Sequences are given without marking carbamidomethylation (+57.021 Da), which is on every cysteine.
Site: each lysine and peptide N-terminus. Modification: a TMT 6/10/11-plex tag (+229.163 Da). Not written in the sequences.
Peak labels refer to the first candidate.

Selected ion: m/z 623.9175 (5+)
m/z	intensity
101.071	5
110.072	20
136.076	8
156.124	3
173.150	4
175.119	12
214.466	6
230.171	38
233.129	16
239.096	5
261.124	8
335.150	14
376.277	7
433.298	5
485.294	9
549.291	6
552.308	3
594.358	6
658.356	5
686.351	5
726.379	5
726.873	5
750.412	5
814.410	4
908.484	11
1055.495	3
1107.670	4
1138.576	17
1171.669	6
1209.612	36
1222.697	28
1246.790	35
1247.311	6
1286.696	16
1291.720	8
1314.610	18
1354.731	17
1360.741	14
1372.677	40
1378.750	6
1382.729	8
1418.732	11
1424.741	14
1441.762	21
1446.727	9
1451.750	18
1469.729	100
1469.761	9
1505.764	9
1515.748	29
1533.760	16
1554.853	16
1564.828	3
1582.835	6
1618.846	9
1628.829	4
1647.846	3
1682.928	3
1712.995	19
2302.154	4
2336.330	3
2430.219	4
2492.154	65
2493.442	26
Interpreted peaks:
* 101.071 = imm Q
* 110.072 = imm H
* 136.076 = imm Y
* 175.119 = y1
* 230.171 = intact tag
* 233.129 = int(PY-CO)
* 261.124 = int(PY)
* 335.150 = y2
* 485.294 = b3-CH4SO
* 549.291 = b3
* 658.356 = a4
* 686.351 = b4
* 750.412 = b5-CH4SO
* 814.410 = b5
* 908.484 = y5
* 1107.670 = b6-CH4SO
* 1138.576 = y7
* 1171.669 = b6
* 1209.612 = y8
* 1222.697 = b7-CH4SO
* 1286.696 = b7
* 1372.677 = y9
* 1382.729 = b8-CH4SO
* 1418.732 = a8
* 1446.727 = b8
* 1469.729 = y10
* 1469.761 = b9-CH4SO
* 1505.764 = a9
* 1515.748 = b9-H2O
* 1533.760 = b9
* 1582.835 = b10-CH4SO
* 1628.829 = b10-H2O
* 2302.154 = y15
* 2430.219 = y16
First choice: M(ox)ATHQKDCSLPYATESKECR - 0.99
Molecular formula: C122[13C]12H218N33[15N]3O42S3 | Calculated mass: 3114.5505 Da | Error: +0.2 ppm | Matched intensity: 59% | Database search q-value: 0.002 | From protein: Fibulin-1 (FBLN1, P23142) | Residues: 43-62 | Species: Homo sapiens | Residues the ladder does not order: M1-T3, T14-E15, S16-E18

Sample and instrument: Source organism: Homo sapiens. Recorded for this sample: strain: iPSC line with NKX2-1 GFP and SFTPC tdTomato reporters; material: iPSC-derived alveolar epithelial type 2 cells; genotype: doxycycline-inducible KRAS G12D in AAVS1; extract: whole proteome; tmt mix: doxycycline vs vehicle. Proteins were cut into peptides with trypsin. Acquisition instrument: Q Exactive HF-X. Fragments with a clear isotope pattern were recalculated as singly charged ions.